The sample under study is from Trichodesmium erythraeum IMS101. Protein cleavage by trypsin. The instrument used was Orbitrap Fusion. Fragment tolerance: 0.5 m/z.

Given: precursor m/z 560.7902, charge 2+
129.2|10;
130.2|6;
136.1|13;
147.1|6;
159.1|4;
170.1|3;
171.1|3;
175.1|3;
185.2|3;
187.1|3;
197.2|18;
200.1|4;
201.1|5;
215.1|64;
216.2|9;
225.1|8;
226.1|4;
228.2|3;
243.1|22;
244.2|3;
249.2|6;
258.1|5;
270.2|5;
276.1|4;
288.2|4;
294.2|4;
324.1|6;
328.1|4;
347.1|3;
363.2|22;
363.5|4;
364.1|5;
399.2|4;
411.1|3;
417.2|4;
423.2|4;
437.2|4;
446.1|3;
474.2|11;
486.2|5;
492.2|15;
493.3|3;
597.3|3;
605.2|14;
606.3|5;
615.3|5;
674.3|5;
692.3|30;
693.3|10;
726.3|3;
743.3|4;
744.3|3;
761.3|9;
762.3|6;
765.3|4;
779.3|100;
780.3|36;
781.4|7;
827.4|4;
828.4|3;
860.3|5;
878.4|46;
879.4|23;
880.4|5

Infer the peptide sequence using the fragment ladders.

The precursor ion at m/z 560.7902 carries charge 2+, so its neutral mass is 1119.566 Da.

With water plus a proton (19.018) as the starting point, the y ladder from the C-terminus reads:
y1 147.1: +128.1 = K/Q
y2 276.1: +129.0 = E
y3 363.2: +87.1 = S
y4 492.2: +129.0 = E
y5 605.2: +113.0 = L/I
y6 692.3: +87.1 = S
y7 779.3: +87.0 = S
y8 878.4: +99.1 = V
MH+ - last y ion: 242.2 = a gap that fits E + L/I, or K/Q + N (order open)

Partial sequence: [242.2 Da]VSSLESE(K/Q). Mass does not tell L from I, so L stands for either.

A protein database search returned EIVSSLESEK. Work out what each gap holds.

The gap of 242.2 is EI, calculated 242.127.
The peptide's calculated mass is 1119.566 Da.

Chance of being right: 99%
Fragment annotation: y1-18 129.2, y1 147.1, a2 215.1, b2-18 225.1, b2 243.1, y2-18 258.1, y2 276.1, b3-18 324.1, y3 363.2, y4-18 474.2, y4 492.2, y4 isotope 493.3, y5 605.2, y5 isotope 606.3, y6-18 674.3, y6 692.3, y6 isotope 693.3, y7-18 761.3, y7 779.3, y7 isotope 780.3, b8-18 827.4, y8 878.4, y8 isotope 879.4